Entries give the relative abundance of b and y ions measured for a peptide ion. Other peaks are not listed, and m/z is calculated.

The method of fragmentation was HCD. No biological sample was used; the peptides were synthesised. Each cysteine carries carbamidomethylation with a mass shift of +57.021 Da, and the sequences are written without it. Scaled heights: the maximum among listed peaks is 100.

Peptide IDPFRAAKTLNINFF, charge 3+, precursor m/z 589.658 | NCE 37
x=166.086 y=100 <y1>
x=229.118 y=40 <b2>
x=313.155 y=31 <y2>
x=500.782 y=13 <b9^2>
x=557.324 y=16 <b10^2>
x=614.346 y=29 <b11^2>
x=700.378 y=10 <b6>
x=727.909 y=9 <b13^2>
x=801.444 y=8 <b14^2>
x=899.510 y=14 <b8>
x=1000.557 y=8 <b9>
x=1113.641 y=8 <b10>

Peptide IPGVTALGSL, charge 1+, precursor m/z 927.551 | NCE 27
x=132.102 y=1 <y1>
x=211.144 y=4 <b2>
x=219.134 y=2 <y2>
x=268.166 y=5 <b3>
x=276.155 y=2 <y3>
x=367.234 y=15 <b4>
x=389.239 y=7 <y4>
x=460.277 y=3 <y5>
x=468.282 y=19 <b5>
x=539.319 y=100 <b6>
x=561.324 y=14 <y6>
x=652.403 y=61 <b7>
x=660.393 y=2 <y7>
x=709.424 y=24 <b8>
x=717.414 y=3 <y8>
x=796.456 y=18 <b9>
x=814.467 y=52 <y9>

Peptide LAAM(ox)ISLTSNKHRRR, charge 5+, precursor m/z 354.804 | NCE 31
x=175.119 y=60 <y1>
x=185.128 y=36 <b2>
x=256.166 y=48 <b3>
x=312.694 y=7 <y4^2>
x=318.522 y=9 <y7^3>
x=352.204 y=22 <y8^3>
x=376.741 y=5 <y5^2>
x=389.899 y=12 <y9^3>
x=403.201 y=30 <b4>
x=418.909 y=4 <y10^3>
x=433.763 y=10 <y6^2>
x=477.279 y=52 <y7^2>
x=527.802 y=100 <y8^2>
x=529.295 y=3 <y13^3>
x=584.344 y=12 <y9^2>
x=627.861 y=23 <y10^2>
x=684.403 y=5 <y11^2>

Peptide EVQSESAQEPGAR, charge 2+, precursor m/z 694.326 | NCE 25
x=175.119 y=4 <y1>
x=229.118 y=9 <b2>
x=246.156 y=1 <y2>
x=303.178 y=3 <y3>
x=357.177 y=23 <b3>
x=400.230 y=100 <y4>
x=444.209 y=7 <b4>
x=472.725 y=1 <y9^2>
x=516.241 y=2 <y10^2>
x=529.273 y=38 <y5>
x=573.251 y=10 <b5>
x=580.271 y=49 <y11^2>
x=629.805 y=3 <y12^2>
x=657.331 y=35 <y6>
x=660.284 y=6 <b6>
x=728.369 y=30 <y7>
x=731.321 y=5 <b7>
x=815.401 y=83 <y8>
x=859.379 y=6 <b8>
x=944.443 y=25 <y9>
x=988.422 y=15 <b9>
x=1031.475 y=60 <y10>
x=1085.475 y=1 <b10>
x=1142.496 y=3 <b11>
x=1159.534 y=13 <y11>
x=1213.533 y=1 <b12>

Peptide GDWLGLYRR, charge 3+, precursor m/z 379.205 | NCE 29
x=173.056 y=11 <b2>
x=175.119 y=14 <y1>
x=247.645 y=2 <y3^2>
x=304.187 y=2 <y4^2>
x=331.220 y=1 <y2>
x=332.698 y=66 <y5^2>
x=359.135 y=3 <b3>
x=389.240 y=100 <y6^2>
x=481.248 y=3 <b8^2>
x=482.280 y=74 <y7^2>
x=494.283 y=3 <y3>
x=539.793 y=3 <y8^2>
x=607.367 y=1 <y4>
x=664.389 y=9 <y5>
x=777.473 y=3 <y6>

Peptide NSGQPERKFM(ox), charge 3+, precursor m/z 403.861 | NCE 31
x=166.053 y=9 <y1>
x=202.082 y=3 <b2>
x=259.104 y=1 <b3>
x=299.163 y=3 <y4^2>
x=313.122 y=4 <y2>
x=363.684 y=3 <y5^2>
x=412.210 y=100 <y6^2>
x=441.217 y=1 <y3>
x=476.239 y=2 <y7^2>
x=504.750 y=9 <y8^2>
x=548.266 y=12 <y9^2>
x=597.318 y=2 <y4>
x=726.360 y=2 <y5>
x=823.413 y=20 <y6>

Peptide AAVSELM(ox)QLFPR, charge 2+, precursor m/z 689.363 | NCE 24
x=143.081 y=11 <b2>
x=175.119 y=6 <y1>
x=242.150 y=20 <b3>
x=272.172 y=100 <y2>
x=329.182 y=8 <b4>
x=404.213 y=1 <y6^2>
x=419.240 y=79 <y3>
x=458.225 y=8 <b5>
x=460.755 y=5 <y7^2>
x=525.276 y=2 <y8^2>
x=532.324 y=12 <y4>
x=568.792 y=13 <y9^2>
x=571.309 y=6 <b6>
x=618.326 y=21 <y10^2>
x=653.845 y=2 <y11^2>
x=660.383 y=19 <y5>
x=718.344 y=9 <b7>
x=807.418 y=30 <y6>
x=846.403 y=8 <b8>
x=920.502 y=31 <y7>
x=959.487 y=22 <b9>
x=1049.545 y=18 <y8>
x=1106.555 y=13 <b10>
x=1136.577 y=53 <y9>
x=1203.608 y=1 <b11>
x=1235.645 y=5 <y10>

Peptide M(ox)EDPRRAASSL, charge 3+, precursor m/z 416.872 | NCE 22
x=132.102 y=1 <y1>
x=219.134 y=1 <y2>
x=277.085 y=6 <b2>
x=380.725 y=1 <y7^2>
x=392.112 y=21 <b3>
x=429.251 y=100 <y8^2>
x=486.765 y=1 <y9^2>
x=515.740 y=1 <b9^2>
x=551.286 y=2 <y10^2>
x=559.256 y=5 <b10^2>
x=604.341 y=1 <y6>

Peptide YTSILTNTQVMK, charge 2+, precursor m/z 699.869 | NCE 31
x=147.113 y=13 <y1>
x=265.118 y=30 <b2>
x=278.153 y=13 <y2>
x=352.150 y=6 <b3>
x=377.222 y=11 <y3>
x=465.234 y=5 <b4>
x=467.755 y=2 <y8^2>
x=505.280 y=10 <y4>
x=606.328 y=12 <y5>
x=720.371 y=27 <y6>
x=821.419 y=93 <y7>
x=934.503 y=100 <y8>
x=1047.587 y=20 <y9>
x=1134.619 y=61 <y10>
x=1235.666 y=10 <y11>

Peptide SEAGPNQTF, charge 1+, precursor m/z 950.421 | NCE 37
x=166.086 y=83 <y1>
x=217.082 y=100 <b2>
x=267.134 y=26 <y2>
x=288.119 y=44 <b3>
x=345.140 y=42 <b4>
x=395.193 y=11 <y3>
x=442.193 y=8 <b5>
x=556.236 y=22 <b6>
x=606.288 y=33 <y5>